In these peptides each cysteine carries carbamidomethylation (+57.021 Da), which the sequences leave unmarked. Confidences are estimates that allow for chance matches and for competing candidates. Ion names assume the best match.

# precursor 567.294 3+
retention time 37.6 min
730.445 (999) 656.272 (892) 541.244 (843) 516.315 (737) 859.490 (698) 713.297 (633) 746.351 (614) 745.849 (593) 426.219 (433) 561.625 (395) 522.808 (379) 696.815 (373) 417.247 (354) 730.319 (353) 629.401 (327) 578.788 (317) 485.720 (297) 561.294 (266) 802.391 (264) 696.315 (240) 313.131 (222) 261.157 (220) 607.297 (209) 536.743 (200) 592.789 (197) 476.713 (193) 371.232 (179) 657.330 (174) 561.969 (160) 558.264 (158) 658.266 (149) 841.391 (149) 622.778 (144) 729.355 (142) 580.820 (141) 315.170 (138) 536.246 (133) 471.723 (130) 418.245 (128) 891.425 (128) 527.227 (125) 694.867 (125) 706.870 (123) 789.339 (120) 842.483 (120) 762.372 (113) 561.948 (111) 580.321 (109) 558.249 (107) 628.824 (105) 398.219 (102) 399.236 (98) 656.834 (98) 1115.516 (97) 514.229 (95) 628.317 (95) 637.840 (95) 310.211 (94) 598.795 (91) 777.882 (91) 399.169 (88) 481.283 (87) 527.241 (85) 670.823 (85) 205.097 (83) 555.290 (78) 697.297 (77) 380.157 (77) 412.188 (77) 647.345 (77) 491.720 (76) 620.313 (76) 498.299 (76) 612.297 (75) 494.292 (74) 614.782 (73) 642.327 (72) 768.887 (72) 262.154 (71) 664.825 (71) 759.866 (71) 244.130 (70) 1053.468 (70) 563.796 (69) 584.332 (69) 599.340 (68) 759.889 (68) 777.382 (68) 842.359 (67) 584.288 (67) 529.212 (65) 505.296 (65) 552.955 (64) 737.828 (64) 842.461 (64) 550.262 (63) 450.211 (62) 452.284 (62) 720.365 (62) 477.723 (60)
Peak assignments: none made
Putative peptide: no peptide assigned

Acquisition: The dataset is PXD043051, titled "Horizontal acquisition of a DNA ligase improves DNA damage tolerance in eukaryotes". The biological material was derived from Adineta vaga. Experimental condition: material: whole animal soluble protein extract. Protein cleavage by trypsin. Tandem mass spectra were obtained on timsTOF Pro.